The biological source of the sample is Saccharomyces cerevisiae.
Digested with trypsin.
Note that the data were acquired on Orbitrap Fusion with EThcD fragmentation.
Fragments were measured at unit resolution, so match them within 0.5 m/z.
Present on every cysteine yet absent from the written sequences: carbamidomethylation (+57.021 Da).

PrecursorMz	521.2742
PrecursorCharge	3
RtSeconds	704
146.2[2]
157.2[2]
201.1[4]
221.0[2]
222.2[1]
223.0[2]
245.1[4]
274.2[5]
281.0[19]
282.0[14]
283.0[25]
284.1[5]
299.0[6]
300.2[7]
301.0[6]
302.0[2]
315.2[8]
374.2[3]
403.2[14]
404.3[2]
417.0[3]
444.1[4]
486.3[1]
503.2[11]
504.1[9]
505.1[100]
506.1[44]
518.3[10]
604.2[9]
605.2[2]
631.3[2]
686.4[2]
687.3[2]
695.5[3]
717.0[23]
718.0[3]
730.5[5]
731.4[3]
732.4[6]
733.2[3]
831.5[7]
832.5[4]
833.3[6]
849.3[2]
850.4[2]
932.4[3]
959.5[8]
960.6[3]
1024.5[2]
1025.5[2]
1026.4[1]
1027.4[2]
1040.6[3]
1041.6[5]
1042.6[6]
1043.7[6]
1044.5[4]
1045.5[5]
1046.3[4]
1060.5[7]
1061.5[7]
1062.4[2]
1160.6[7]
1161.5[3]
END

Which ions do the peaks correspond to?
245.1,z2
374.2,z3
503.2,z4
604.2,z5
732.4,z6
833.3,z7
932.4,z8
1045.5,z9
1160.6,z10
146.2,c1
274.2,c2
403.2,c3
518.3,c4
730.5,c6
831.5,c7
959.5,c8
717.0,c12++

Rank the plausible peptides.
* KKEDLVTQTEENK: almost certain